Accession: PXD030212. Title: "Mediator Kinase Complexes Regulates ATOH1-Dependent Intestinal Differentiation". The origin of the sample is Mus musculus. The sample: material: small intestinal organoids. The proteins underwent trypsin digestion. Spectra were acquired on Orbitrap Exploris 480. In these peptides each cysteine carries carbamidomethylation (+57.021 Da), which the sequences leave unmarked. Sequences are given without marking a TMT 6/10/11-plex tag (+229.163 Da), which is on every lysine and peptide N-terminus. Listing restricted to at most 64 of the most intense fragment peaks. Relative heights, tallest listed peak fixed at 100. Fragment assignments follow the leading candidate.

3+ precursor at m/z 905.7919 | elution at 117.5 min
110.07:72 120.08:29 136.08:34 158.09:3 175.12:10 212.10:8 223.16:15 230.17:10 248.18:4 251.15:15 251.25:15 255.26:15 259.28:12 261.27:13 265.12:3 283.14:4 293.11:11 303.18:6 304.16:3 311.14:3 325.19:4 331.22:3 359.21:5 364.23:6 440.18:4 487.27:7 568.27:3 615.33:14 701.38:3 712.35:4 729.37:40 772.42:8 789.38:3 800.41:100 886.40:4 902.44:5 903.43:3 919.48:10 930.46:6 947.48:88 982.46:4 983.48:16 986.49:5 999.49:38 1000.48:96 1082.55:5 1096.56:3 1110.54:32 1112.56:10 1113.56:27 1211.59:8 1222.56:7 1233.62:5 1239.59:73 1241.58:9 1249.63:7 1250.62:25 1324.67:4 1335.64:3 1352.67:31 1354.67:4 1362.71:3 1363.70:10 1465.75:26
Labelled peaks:
| m/z | ion |
|---|---|
| 110.07 | Imm-H |
| 120.08 | Imm-F |
| 136.08 | Imm-Y |
| 158.09 | y1-NH3 |
| 175.12 | y1 |
| 212.10 | int. PN |
| 223.16 | int. LH-CO |
| 230.17 | whole tag |
| 251.15 | int. LH |
| 265.12 | int. YE-CO |
| 283.14 | int. FY-CO |
| 293.11 | int. YE |
| 304.16 | y2 |
| 311.14 | int. FY |
| 325.19 | int. LPN |
| 331.22 | a1 |
| 359.21 | b1 |
| 364.23 | int. ILH |
| 487.27 | b2 |
| 568.27 | int. PNLNE |
| 615.33 | b3 |
| 701.38 | a4 |
| 712.35 | b4-NH3 |
| 729.37 | b4 |
| 772.42 | a5 |
| 789.38 | y6 |
| 800.41 | b5 |
| 886.40 | y7-NH3 |
| 903.43 | y7 |
| 919.48 | a6 |
| 930.46 | b6-NH3 |
| 947.48 | b6 |
| 982.46 | y8-H2O |
| 1000.48 | y8 |
| 1082.55 | a7 |
| 1110.54 | b7 |
| 1113.56 | y9 |
| 1211.59 | a8 |
| 1222.56 | b8-NH3 |
| 1239.59 | b8 |
| 1250.62 | y10 |
| 1324.67 | a9 |
| 1335.64 | b9-NH3 |
| 1352.67 | b9 |
| 1363.70 | y11 |
| 1465.75 | b10 |
Rank 1: EQQNAFYEILHLPNLNEEQ[Deamidated]R (40%); EQQNAFYEILHLPNLN[Deamidated]EEQR (35%); EQQNAFYEILHLPNLNEEQR isolated at M+1 (10%); EQQNAFYEILHLPN[Deamidated]LNEEQR (5%)
From protein: Immunoglobulin G-binding protein A (spa, P38507)
Residues: 219-238
Species: Staphylococcus aureus
Neutral mass: 2714.354 Da